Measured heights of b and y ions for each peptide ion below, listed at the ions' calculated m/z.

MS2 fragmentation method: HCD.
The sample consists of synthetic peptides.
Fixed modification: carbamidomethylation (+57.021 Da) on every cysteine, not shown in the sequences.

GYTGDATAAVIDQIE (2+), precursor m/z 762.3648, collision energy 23
148.060	51	y1
221.092	6	b2
261.145	100	y2
322.140	9	b3
389.203	8	y3
494.188	6	b5
504.230	29	y4
565.225	14	b6
617.314	38	y5
666.273	11	b7
716.383	30	y6
737.310	14	b8
787.420	19	y7
808.347	24	b9
858.457	9	y8
907.416	45	b10
1020.500	31	b11
1135.527	6	b12
1263.585	84	b13
1376.669	13	b14

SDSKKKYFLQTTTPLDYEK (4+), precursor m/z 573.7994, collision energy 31
147.113	30	y1
203.066	12	b2
276.155	8	y2
290.098	2	b3
337.695	5	b6++
382.695	100	y6++
409.224	6	b10+++
419.227	4	b7++
433.219	6	y7++
439.219	22	y3
492.761	5	b8++
510.272	4	b13+++
546.288	10	b5
549.303	14	b9++
554.246	48	y4
613.332	19	b10++
663.856	19	b11++
667.330	33	y5
673.014	3	b17+++
674.383	3	b6
697.377	8	y17+++
714.380	17	b12++
764.383	100	y6
764.904	22	b13++
865.430	14	y7
966.478	3	y8
1097.599	3	b9

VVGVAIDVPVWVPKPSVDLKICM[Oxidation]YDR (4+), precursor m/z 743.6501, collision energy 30
175.119	15	y1
199.144	59	b2
256.166	75	b3
355.234	14	b4
426.271	9	b5
453.209	2	y3
501.231	3	y7++
539.355	2	b6
557.773	22	y8++
579.960	1	y14+++
600.245	1	y4
654.382	3	b7
675.010	3	y16+++
708.032	2	y17+++
730.437	2	b14++
740.383	73	y18+++
756.863	30	y12++
760.275	9	y5
773.406	13	y19+++
811.748	10	y20+++
820.910	4	y13++
849.443	9	y21+++
869.437	72	y14++
873.122	7	y22+++
873.359	7	y6
918.971	22	y15++
925.152	3	y24+++
1001.454	4	y7
1012.011	23	y16++
1061.545	9	y17++
1110.071	100	y18++
1114.538	4	y8
1159.605	7	y19++
1217.119	13	y20++
1273.661	1	y21++
1512.719	6	y12
1737.866	8	y14

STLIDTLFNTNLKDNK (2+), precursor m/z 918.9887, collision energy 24
147.113	9	y1
189.087	10	b2
261.156	81	y2
302.171	63	b3
376.183	48	y3
415.255	32	b4
504.278	36	y4
530.282	21	b5
617.362	13	y5
631.330	30	b6
654.351	17	y11++
711.865	25	y12++
731.401	18	b13++
731.405	18	y6
744.414	21	b7
768.407	45	y13++
824.949	37	y14++
832.452	20	y7
875.473	6	y15++
891.482	13	b8
946.495	59	y8
1005.525	4	b9
1093.564	100	y9
1106.573	6	b10
1206.648	34	y10
1220.616	3	b11
1307.695	33	y11
1333.700	11	b12
1422.722	65	y12
1461.795	3	b13
1535.806	11	y13
1576.822	32	b14
1690.865	6	b15

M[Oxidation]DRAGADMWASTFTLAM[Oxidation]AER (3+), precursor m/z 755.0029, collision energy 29
175.119	38	y1
375.199	21	y3
432.671	26	b8++
522.234	31	y4
525.710	44	b9++
528.263	16	y9++
547.229	19	b5
561.229	54	b10++
593.271	91	y5
607.298	15	y11++
706.355	60	y6
807.403	93	y7
864.334	91	b8
954.471	82	y8
1050.413	30	b9
1055.519	38	y9
1121.450	42	b10
1142.551	100	y10
1208.482	16	b11
1213.588	14	y11
1309.530	19	b12

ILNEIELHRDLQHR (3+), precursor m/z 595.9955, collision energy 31
175.119	6	y1
227.175	9	b2
312.178	1	y2
341.218	2	b3
412.728	1	y6++
440.236	1	y3
470.261	1	b4
481.257	3	y7++
537.799	5	y8++
553.320	4	y4
583.345	1	b5
602.321	10	y9++
658.863	15	y10++
668.347	1	y5
712.388	1	b6
723.384	14	y11++
737.904	1	b12++
780.406	100	y12++
806.434	1	b13++
836.948	33	y13++

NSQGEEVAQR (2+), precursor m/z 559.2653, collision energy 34
175.119	23	y1
202.082	11	b2
303.178	8	y2
330.141	3	b3
374.215	29	y3
473.283	20	y4
602.326	30	y5
731.368	16	y6
788.390	100	y7
916.448	21	y8

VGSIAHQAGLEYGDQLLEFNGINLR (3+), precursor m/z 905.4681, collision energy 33
157.097	3	b2
175.119	19	y1
244.129	4	b3
288.203	10	y2
402.246	26	y3
411.217	3	b9++
428.250	2	b5
467.759	3	b10++
515.330	8	y4
532.280	15	b11++
538.298	2	y9++
565.309	15	b6
572.352	34	y5
613.812	5	b12++
642.323	5	b13++
686.394	49	y6
693.368	17	b7
699.836	13	b14++
763.865	13	b15++
764.405	28	b8
820.407	15	b16++
821.426	22	b9
833.463	90	y7
934.510	31	b10
947.489	3	y16++
962.505	100	y8
1063.553	52	b11
1075.589	95	y9
1188.674	24	y10
1226.616	15	b12
1283.638	7	b13
1316.732	6	y11
1398.665	15	b14
1431.759	4	y12
1488.781	5	y13
1526.723	8	b15
1639.807	3	b16
1651.844	2	y14

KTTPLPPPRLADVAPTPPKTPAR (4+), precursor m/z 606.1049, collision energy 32
175.119	10	y1
230.150	7	b2
246.156	1	y2
271.171	1	b5++
286.679	1	y5++
322.191	1	y9+++
331.198	8	b3
335.206	13	y6++
343.209	4	y3
383.732	100	y7++
428.250	1	b4
434.256	1	y8++
444.257	6	y4
482.782	8	y9++
518.301	3	y10++
552.654	1	b16+++
567.835	2	y11++
572.352	5	y5
595.344	5	y17+++
625.349	1	y12++
627.695	32	y18+++
644.375	7	b12++
665.390	3	y19+++
669.404	30	y6
693.909	8	b13++
697.741	11	y20+++
717.409	1	y14++
726.088	2	b21+++
729.427	22	b14++
731.423	6	y21+++
765.106	2	y22+++
766.457	22	y7
777.954	1	b15++
828.478	9	b16++
867.505	2	y8
892.513	3	y17++
941.039	20	y18++
964.557	6	y9
997.581	2	y19++
1046.107	2	y20++

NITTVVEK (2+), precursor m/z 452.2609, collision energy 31
147.113	11	y1
228.134	15	b2
276.155	22	y2
329.182	2	b3
375.224	32	y3
474.292	13	y4
575.340	19	y5
676.388	100	y6
789.472	3	y7

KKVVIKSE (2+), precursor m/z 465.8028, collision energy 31
148.060	33	y1
228.171	5	b4++
235.092	74	y2
257.197	42	b2
348.760	8	b6++
356.266	26	b3
363.187	84	y3
392.276	22	b7++
401.755	27	y7++
455.334	18	b4
476.271	51	y4
568.418	63	b5
575.340	46	y5
674.408	100	y6
696.513	21	b6
783.545	2	b7
802.503	61	y7